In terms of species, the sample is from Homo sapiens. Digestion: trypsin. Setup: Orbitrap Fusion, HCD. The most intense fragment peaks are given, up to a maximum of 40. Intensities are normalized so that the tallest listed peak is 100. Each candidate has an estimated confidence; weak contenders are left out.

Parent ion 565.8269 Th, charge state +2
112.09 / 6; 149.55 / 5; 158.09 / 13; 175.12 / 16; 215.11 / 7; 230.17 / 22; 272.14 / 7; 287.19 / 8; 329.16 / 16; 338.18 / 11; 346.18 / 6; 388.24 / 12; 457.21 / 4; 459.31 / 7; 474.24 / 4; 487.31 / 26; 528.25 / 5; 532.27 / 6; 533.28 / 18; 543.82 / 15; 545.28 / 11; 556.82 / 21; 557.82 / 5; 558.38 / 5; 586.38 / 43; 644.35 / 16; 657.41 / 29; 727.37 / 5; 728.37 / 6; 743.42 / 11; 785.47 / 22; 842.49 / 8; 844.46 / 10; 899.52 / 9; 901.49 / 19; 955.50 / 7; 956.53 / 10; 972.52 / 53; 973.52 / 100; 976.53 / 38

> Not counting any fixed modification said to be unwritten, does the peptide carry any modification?
Yes. Mods: a TMT 6/10/11-plex tag on the N-terminus.

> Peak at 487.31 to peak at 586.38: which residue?
Peak-to-peak difference 99.07; matches valine (V), residue mass 99.07.

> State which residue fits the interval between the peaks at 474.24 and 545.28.
For a gap of 71.04, the match is alanine (A), with residue mass 71.04.

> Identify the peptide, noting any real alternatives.
[TMT6plex]-GTVVAQGGGR (confident, 99%)

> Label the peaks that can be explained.
112.09 imm R-NH3; 158.09 y_1-NH3; 175.12 y_1; 215.11 y_2-NH3; 230.17 intact tag; 272.14 y_3-NH3; 287.19 b_1; 329.16 y_4-NH3; 346.18 y_4; 388.24 b_2; 457.21 y_5-NH3; 459.31 a_3; 474.24 y_5; 487.31 b_3; 528.25 y_6-NH3; 545.28 y_6; 556.82 precursor-H2O++; 558.38 a_4; 586.38 b_4; 644.35 y_7; 657.41 b_5; 743.42 y_8; 785.47 b_6; 842.49 b_7; 844.46 y_9; 899.52 b_8; 956.53 b_9

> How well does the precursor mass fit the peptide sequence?
Error -1.2 ppm vs. calculated m/z 565.8276.